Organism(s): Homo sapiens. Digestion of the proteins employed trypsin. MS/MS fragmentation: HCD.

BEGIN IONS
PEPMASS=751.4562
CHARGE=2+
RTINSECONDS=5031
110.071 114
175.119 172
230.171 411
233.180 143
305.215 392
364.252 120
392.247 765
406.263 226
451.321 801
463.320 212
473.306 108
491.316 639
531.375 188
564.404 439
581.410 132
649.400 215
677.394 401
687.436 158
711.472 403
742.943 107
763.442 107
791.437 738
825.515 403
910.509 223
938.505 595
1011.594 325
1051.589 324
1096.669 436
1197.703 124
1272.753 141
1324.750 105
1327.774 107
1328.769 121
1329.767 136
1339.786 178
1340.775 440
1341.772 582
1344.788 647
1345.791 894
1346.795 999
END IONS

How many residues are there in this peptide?
7 residues in total.

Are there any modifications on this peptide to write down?
Yes, the following: a TMTpro tag on the N-terminus and a TMTpro tag on K7.

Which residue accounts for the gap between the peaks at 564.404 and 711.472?
Here the gap is 147.068, a match for phenylalanine (F) with its residue mass of 147.068.

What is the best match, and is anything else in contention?
[TMTpro]-SVWNFLK[TMTpro] - 0.99

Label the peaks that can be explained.
intact tag at 305.215, a1+ at 364.252, b1+ at 392.247, y1+ at 451.321, a2+ at 463.320, b2-H2O+ at 473.306, b2+ at 491.316, y2+ at 564.404, a3+ at 649.400, b3+ at 677.394, y3+ at 711.472, precursor-NH3++ at 742.943, a4+ at 763.442, b4+ at 791.437, y4+ at 825.515, a5+ at 910.509, b5+ at 938.505, y5+ at 1011.594, b6+ at 1051.589

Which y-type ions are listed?
y1, y2, y3, y4 and y5.

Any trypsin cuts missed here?
None.

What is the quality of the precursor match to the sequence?
The calculated value is m/z 751.4548, and the resulting error is +1.9 ppm.